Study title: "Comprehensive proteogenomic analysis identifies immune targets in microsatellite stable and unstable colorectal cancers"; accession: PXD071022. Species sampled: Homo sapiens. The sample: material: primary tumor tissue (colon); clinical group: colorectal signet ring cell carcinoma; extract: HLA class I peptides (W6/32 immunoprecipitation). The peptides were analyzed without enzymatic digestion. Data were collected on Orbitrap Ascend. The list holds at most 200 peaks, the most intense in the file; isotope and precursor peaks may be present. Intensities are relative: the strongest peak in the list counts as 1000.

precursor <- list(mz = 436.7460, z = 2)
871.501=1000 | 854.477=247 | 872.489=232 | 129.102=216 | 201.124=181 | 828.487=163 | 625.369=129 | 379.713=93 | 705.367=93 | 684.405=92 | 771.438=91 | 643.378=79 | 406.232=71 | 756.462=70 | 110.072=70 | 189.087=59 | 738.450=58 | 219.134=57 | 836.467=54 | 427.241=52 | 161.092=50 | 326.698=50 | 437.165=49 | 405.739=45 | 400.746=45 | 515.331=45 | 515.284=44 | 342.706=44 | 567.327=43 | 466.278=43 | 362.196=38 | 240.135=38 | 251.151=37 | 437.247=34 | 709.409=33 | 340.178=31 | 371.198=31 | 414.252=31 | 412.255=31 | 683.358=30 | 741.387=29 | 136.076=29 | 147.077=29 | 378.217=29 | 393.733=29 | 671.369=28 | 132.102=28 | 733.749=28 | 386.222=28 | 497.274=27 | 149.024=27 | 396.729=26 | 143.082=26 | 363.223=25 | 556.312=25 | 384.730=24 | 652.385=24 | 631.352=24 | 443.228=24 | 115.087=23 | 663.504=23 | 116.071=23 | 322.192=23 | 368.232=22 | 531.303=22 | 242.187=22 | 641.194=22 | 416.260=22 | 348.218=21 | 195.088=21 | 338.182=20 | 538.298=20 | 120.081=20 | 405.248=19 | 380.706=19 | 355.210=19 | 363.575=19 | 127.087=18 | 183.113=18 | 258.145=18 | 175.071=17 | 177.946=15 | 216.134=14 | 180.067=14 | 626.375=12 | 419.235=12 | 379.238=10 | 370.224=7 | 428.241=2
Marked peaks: 132.102 y1 +L, 219.134 y2 +S, 443.228 y4 +HS, 556.312 y5 +L, 684.405 y6 +K, 342.706 y6^2, 771.438 y7 +S, 386.222 y7^2, 189.087 b2 +TS, 567.327 b5 +KLH, 741.387 b7 +SS, 371.198 b7^2, 201.124 y2-18, 538.298 y5-18, 412.255 b4-18, 362.196 b7-18^2, 161.092 a2, 872.489 p, 110.072 imm(H)
Peptide: TSKLHSSL, probability 0.99
PTMs: none
Molecular formula: C37H65N11O13
Monoisotopic mass: 871.4763 Da
Cleavages seen: 7 of 7
Taxon: Homo sapiens
Stretches of unproven order: none